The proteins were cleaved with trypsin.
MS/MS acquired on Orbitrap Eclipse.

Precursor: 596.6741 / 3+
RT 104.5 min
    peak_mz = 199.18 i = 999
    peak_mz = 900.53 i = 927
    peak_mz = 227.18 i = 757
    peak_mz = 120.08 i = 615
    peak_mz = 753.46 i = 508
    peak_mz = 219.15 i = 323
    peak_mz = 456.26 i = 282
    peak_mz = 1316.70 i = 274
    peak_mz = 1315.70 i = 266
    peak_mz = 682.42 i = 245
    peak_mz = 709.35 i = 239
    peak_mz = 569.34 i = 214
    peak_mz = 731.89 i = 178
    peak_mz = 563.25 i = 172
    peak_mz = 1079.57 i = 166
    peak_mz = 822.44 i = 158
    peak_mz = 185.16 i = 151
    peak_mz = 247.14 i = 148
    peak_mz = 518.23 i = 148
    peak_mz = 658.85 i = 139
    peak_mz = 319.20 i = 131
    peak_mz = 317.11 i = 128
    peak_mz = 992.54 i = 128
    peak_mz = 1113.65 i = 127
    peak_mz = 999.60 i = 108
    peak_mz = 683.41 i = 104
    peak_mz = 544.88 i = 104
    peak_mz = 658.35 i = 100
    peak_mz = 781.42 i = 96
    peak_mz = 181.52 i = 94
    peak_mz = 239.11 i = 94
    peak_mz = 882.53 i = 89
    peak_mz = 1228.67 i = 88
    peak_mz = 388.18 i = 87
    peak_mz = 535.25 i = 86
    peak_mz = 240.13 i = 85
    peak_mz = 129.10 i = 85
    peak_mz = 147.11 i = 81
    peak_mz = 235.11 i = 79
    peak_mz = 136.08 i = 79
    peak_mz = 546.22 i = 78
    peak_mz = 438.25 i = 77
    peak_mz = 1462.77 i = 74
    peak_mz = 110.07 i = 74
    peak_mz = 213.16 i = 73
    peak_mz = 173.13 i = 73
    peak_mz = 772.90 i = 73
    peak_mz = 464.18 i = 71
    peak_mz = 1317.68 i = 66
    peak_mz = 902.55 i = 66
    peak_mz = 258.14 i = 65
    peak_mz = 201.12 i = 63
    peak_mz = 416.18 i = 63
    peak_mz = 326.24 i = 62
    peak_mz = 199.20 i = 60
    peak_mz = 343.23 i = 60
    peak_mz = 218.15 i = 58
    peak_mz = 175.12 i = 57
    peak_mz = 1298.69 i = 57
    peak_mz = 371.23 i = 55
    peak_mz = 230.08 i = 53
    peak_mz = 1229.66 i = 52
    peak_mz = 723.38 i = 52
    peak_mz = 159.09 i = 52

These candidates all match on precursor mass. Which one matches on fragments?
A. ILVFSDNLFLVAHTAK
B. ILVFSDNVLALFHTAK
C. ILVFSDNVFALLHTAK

C fits best.

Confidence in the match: secure, 99%
Interpreted peaks: 147.11 is y1; 218.15 is y2; 319.20 is y3; 456.26 is y4; 569.34 is y5; 682.42 is y6; 753.46 is y7; 900.53 is y8; 999.60 is y9; 1113.65 is y10; 1228.67 is y11; 1315.70 is y12; 658.35 is y12²⁺; 1462.77 is y13; 731.89 is y13²⁺; 781.42 is y14²⁺; 227.18 is b2; 326.24 is b3; 129.10 is y1-H2O; 201.12 is y2-NH3; 438.25 is y4-H2O; 882.53 is y8-H2O; 1298.69 is y12-NH3; 723.38 is y13-NH3²⁺; 772.90 is y14-NH3²⁺; 199.18 is a2; 185.16 is int LV-CO; 213.16 is int LV; 219.15 is int VF-CO; 230.08 is int DN; 235.11 is int FS; 239.11 is int HT; 247.14 is int VF; 317.11 is int SDN; 416.18 is int SDNV; 464.18 is int FSDN; 110.07 is imm. H; 120.08 is imm. F; 658.85 is y12²⁺+i; 1316.70 is y12+i